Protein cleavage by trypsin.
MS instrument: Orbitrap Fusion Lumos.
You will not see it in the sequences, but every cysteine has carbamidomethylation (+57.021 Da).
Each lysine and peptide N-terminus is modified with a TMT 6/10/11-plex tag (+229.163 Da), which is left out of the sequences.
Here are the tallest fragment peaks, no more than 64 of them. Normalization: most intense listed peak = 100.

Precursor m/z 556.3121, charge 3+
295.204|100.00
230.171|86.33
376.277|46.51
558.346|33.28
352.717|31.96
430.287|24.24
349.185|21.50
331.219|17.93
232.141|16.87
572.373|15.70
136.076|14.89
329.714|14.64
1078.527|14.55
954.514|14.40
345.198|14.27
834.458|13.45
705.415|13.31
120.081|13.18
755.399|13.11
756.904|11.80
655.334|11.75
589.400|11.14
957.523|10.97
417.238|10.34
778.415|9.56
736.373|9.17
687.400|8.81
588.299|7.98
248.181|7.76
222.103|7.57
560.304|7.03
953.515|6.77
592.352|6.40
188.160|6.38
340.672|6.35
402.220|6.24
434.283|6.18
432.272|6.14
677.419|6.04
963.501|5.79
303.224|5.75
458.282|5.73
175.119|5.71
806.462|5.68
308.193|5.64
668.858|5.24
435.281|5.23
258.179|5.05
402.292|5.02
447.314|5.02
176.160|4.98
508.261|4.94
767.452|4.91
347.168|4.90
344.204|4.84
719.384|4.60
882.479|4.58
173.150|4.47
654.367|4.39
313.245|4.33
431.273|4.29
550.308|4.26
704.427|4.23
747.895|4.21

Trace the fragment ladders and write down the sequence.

Converting the precursor at m/z 556.3121 (3+) to neutral mass gives 1665.914 Da.

In the y series, reading runs from the C-terminus and begins at water plus a proton (19.018):
y1 376.277: +357.259 = K(+229.16)
y3 589.400: +213.123 = possibly G + R, or N + V
y4 704.427: +115.027 = maybe D
Gap between the last y ion and the whole peptide (MH+): 962.49 = a stretch of undetermined residues

For the b series, read from the N-terminus and start from a proton (1.007):
b1 331.219: +330.212 = T with the terminal +229.16
b2 430.287: +99.068 = V
b3 558.346: +128.059 = Q
b4 705.415: +147.069 = F
b5 834.458: +129.043 = E
b6 963.501: +129.043 = E
b7 1078.527: +115.026 = maybe D
The gap from the last b ion to the whole peptide (MH+, less water) is 570.38, which corresponds to a stretch of undetermined residues

The steps fix TVQFEE{115.026}{213.123}K, where a mass stands for residues that they leave open.

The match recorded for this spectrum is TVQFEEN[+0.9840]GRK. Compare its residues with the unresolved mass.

N[+0.9840] accounts for the 115.026 gap (calc. 115.027).
GR accounts for the 213.123 gap (calc. 213.123).
Whole peptide: calculated 1665.909 Da, measured 1665.914.

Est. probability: 99%
Assignments: 120.081 [immonium F], 230.171 [whole tag], 258.179 [y2-NH3^2], 295.204 [y3^2], 303.224 [a1], 331.219 [b1], 344.204 [y4-NH3^2], 352.717 [y4^2], 376.277 [y1], 402.292 [a2], 417.238 [y5^2], 430.287 [b2], 550.308 [parent-H2O^3], 558.346 [b3], 572.373 [y3-NH3], 589.400 [y3], 668.858 [y9^2], 677.419 [a4], 687.400 [b4-H2O], 704.427 [y4], 705.415 [b4], 806.462 [a5], 834.458 [b5], 963.501 [b6], 1078.527 [b7]